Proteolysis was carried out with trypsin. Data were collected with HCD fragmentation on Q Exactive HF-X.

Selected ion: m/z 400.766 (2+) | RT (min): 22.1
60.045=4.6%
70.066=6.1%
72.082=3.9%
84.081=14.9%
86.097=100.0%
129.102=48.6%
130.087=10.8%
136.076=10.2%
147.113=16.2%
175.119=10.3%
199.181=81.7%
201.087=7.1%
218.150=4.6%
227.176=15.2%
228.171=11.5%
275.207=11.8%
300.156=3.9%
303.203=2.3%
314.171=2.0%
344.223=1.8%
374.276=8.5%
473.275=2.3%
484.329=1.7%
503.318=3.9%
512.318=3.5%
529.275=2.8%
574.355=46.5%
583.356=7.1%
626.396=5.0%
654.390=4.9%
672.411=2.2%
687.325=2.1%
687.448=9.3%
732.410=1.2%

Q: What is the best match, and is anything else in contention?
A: LIAEVKK
Assignment confidence: very strong, 99%

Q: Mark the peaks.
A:
mz,ion
147.113,y_1
275.207,y_2
374.276,y_3
503.318,y_4
574.355,y_5
344.223,y_6(2+)
227.176,b_2
129.102,y_1-18
130.087,y_1-17
199.181,a_2
201.087,AE internal
228.171,VK internal
300.156,AEV internal
314.171,IAE internal
72.082,imm. V
84.081,imm. K-17
86.097,imm. L/I

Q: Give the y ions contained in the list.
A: y1, y2, y3, y4, y5 and y6.

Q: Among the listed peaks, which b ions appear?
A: b2.